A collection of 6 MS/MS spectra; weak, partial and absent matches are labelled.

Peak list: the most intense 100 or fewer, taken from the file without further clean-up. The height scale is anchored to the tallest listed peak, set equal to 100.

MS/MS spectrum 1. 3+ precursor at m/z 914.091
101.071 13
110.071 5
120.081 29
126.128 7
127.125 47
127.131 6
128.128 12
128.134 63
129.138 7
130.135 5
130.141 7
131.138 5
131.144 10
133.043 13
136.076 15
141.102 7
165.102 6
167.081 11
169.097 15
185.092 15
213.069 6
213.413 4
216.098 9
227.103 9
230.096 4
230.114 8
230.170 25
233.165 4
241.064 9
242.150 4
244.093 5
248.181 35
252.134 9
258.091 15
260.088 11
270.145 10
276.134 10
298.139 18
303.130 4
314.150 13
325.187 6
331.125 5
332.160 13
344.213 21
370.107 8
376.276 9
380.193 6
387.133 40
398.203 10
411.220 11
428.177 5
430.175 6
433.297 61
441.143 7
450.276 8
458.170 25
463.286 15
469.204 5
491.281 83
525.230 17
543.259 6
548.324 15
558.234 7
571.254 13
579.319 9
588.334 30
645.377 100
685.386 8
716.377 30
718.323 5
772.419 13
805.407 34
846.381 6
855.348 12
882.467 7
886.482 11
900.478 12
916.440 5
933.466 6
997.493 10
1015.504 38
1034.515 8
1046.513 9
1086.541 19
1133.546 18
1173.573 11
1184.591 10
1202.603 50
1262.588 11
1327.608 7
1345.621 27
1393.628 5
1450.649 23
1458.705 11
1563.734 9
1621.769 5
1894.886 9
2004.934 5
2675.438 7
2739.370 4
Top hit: unidentified

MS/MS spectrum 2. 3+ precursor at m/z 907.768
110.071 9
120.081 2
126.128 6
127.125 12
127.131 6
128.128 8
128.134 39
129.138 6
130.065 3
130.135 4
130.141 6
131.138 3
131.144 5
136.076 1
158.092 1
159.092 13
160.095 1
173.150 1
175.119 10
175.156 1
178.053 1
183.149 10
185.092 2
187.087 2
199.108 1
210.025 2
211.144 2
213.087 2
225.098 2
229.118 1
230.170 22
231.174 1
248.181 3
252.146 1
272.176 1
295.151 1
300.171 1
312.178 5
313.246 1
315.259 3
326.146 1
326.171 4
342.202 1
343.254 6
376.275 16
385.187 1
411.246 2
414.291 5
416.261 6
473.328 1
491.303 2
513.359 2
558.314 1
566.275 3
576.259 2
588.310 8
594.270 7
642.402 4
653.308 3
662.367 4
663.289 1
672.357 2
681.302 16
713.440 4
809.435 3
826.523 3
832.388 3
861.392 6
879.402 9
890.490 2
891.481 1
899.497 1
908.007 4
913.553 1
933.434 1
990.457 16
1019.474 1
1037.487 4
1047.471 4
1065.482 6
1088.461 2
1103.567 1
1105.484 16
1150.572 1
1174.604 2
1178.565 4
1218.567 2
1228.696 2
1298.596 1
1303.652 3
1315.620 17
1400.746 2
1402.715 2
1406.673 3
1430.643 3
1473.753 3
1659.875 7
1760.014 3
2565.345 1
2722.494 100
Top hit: (ac)-SPSMLTGNSPRGC(cam)RLPSISSTTC(cam)GR
Certainty: about even
Fragment annotation: 128.134 [reporter ion]; 681.302 [y6]; 127.125 [reporter ion]; 175.119 [y1]; 128.128 [reporter ion]; 594.270 [y5]; 1065.482 [y10]; 126.128 [reporter ion]; 129.138 [reporter ion]; 127.131 [reporter ion]; 130.141 [reporter ion]; 131.144 [reporter ion]; 1047.471 [y10-H2O]; 1178.565 [y11]; 130.135 [reporter ion]; 131.138 [reporter ion]; 576.259 [y5-H2O]; 663.289 [y6-H2O]; 199.108 [a2]; 158.092 [y1-NH3]

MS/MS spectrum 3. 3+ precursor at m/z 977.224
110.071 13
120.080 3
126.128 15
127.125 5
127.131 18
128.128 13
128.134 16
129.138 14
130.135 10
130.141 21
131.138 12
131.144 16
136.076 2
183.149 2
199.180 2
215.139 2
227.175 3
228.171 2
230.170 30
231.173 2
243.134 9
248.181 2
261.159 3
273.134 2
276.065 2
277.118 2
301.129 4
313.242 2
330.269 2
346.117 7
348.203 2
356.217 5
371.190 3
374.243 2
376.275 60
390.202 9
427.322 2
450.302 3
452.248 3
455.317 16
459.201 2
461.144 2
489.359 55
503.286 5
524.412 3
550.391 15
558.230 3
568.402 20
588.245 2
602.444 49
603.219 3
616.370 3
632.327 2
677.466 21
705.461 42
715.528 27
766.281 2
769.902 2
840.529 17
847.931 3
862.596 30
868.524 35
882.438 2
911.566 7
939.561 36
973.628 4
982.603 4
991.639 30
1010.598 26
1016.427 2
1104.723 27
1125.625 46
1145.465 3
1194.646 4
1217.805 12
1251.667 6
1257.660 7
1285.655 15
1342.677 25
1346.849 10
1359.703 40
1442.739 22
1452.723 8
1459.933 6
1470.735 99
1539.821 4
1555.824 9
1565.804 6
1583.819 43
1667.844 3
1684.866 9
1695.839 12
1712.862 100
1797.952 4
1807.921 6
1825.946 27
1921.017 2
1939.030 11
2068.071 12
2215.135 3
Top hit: none found

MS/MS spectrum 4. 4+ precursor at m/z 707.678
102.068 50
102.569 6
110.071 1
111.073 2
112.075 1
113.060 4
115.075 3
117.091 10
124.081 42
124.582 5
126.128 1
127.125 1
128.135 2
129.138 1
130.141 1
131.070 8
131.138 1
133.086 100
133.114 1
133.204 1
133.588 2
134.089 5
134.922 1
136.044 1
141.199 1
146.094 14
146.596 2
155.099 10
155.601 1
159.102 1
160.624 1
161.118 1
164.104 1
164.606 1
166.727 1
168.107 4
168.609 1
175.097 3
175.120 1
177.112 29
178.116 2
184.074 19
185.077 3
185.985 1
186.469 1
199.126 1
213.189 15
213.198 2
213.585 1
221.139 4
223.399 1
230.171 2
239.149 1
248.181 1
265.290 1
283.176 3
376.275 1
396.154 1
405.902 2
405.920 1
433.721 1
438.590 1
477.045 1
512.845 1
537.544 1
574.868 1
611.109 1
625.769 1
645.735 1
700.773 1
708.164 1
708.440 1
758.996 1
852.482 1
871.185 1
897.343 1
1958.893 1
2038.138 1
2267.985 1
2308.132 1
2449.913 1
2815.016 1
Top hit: unassigned

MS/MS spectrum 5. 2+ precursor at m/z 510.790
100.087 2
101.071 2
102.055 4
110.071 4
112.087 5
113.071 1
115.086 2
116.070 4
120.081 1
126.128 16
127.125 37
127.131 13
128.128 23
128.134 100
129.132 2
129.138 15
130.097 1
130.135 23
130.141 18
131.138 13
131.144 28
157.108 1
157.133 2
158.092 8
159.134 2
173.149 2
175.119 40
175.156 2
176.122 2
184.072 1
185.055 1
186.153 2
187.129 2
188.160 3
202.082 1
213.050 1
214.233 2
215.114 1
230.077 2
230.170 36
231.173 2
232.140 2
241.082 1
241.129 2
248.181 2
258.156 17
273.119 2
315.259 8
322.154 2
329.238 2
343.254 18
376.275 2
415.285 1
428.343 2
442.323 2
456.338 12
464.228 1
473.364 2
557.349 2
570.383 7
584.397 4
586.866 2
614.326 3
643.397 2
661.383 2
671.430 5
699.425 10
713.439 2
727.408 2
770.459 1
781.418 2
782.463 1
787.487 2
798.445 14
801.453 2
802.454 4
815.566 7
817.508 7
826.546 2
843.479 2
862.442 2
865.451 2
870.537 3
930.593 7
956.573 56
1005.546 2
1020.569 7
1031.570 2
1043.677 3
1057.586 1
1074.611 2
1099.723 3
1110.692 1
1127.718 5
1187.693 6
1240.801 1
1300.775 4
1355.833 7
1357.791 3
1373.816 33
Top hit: unidentified

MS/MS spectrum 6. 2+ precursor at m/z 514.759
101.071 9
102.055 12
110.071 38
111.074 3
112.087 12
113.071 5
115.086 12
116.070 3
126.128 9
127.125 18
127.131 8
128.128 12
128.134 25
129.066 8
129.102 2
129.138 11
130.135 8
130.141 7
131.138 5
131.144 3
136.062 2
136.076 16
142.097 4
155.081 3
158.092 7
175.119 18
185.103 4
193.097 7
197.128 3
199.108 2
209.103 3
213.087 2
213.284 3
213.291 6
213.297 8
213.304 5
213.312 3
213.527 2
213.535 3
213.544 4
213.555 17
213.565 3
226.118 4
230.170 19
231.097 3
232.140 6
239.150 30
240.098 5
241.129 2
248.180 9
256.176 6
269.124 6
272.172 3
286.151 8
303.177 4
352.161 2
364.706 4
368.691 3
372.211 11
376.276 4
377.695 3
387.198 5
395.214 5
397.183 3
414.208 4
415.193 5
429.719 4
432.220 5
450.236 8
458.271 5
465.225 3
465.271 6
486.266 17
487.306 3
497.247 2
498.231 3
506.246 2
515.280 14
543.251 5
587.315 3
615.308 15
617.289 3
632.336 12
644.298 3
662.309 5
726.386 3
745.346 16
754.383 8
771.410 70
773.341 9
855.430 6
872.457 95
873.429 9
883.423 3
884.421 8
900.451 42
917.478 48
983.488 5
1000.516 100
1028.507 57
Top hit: (ac)-QSREDVPR
Certainty: more likely than not
Fragment annotation: 771.410 [y6]; 1028.507 [precursor]; 128.134 [reporter ion]; 175.119 [y1]; 127.125 [reporter ion]; 486.266 [y4]; 615.308 [y5]; 102.055 [imm E]; 128.128 [reporter ion]; 112.087 [imm R-NH3]; 129.138 [reporter ion]; 126.128 [reporter ion]; 101.071 [imm Q]; 130.135 [reporter ion]; 754.383 [y6-NH3]; 127.131 [reporter ion]; 130.141 [reporter ion]; 158.092 [y1-NH3]; 131.138 [reporter ion]; 240.098 [b2-H2O]; 543.251 [b4]; 414.208 [b3]; 397.183 [b3-NH3]; 377.695 [y6-NH3²⁺]; 272.172 [y2]; 131.144 [reporter ion]; 506.246 [precursor-NH3²⁺]

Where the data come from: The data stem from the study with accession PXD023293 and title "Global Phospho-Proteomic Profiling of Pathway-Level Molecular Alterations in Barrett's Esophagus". The sample originates from Homo sapiens. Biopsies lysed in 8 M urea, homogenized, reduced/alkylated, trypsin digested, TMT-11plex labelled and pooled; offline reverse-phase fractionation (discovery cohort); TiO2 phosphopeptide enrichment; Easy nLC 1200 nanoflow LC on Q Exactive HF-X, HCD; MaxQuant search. Digestion protease: trypsin. The instrument in this experiment was Q Exactive HF-X. Charge deconvolution was applied to those fragments whose charge was readable.